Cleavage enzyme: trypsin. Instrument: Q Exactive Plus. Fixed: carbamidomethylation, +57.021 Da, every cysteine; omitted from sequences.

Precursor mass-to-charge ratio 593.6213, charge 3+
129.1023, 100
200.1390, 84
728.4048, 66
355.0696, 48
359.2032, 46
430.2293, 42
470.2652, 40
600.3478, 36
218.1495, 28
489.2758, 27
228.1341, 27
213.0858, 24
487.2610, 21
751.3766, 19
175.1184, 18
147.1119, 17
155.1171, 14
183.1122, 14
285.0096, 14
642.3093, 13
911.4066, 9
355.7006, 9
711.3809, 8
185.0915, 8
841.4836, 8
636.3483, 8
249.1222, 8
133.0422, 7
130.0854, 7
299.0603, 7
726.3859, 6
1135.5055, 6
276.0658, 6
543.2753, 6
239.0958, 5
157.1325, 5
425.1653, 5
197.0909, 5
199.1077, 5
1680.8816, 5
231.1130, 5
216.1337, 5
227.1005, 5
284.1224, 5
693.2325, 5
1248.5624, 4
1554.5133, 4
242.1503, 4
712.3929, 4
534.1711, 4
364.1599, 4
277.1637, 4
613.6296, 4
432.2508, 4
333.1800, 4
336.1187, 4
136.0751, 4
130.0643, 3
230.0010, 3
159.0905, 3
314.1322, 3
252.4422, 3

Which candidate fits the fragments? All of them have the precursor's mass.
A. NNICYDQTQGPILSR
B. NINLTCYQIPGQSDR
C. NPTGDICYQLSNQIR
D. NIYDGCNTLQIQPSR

D fits best. Ion matches (b and y): 1 for A, 2 for B, 1 for C and 7 for D.

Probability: 99%
Fragment matches: 133.0422 = imm C(cam), 136.0751 = imm Y, 175.1184 = y(1), 200.1390 = a(2), 228.1341 = b(2), 336.1187 = internal YDG, 355.7006 = y(6)-H2O++, 359.2032 = y(3), 487.2610 = y(4), 600.3478 = y(5), 711.3809 = y(6)-NH3, 728.4048 = y(6), 841.4836 = y(7)
Likely also present: EFCDFGGSIR, 2+, precursor 594.26. Ions: 489.2758 = y(5), 636.3483 = y(6), 751.3766 = y(7), 911.4066 = y(8)